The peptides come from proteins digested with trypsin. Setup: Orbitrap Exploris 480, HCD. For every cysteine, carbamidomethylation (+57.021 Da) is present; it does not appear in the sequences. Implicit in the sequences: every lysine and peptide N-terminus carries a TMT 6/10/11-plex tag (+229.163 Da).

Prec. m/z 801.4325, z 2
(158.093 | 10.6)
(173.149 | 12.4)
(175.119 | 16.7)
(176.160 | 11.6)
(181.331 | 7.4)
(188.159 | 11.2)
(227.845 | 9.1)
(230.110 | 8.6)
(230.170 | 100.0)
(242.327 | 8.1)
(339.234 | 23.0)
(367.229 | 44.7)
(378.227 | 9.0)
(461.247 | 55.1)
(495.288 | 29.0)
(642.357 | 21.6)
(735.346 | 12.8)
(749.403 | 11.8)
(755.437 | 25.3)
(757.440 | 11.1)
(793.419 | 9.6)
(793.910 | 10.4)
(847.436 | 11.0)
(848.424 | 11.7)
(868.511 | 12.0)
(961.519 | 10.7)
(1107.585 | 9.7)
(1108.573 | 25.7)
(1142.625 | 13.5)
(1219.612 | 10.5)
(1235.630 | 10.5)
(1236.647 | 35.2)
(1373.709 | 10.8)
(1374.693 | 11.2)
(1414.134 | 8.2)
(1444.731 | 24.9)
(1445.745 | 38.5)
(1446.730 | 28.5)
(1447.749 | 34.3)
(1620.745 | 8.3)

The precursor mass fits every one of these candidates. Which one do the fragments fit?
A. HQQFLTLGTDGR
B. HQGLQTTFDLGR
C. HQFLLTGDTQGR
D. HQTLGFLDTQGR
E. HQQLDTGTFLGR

(C)
Matched b and y ion counts: 5 for A, 6 for B, 10 for C, 6 for D and 5 for E.

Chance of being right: 99%
Ion assignments: 158.093 = y(1)-NH3, 175.119 = y(1), 230.170 = whole tag, 339.234 = a(1), 367.229 = b(1), 461.247 = y(4), 495.288 = b(2), 642.357 = b(3), 755.437 = b(4), 847.436 = y(8), 868.511 = b(5), 1107.585 = y(10), 1235.630 = y(11)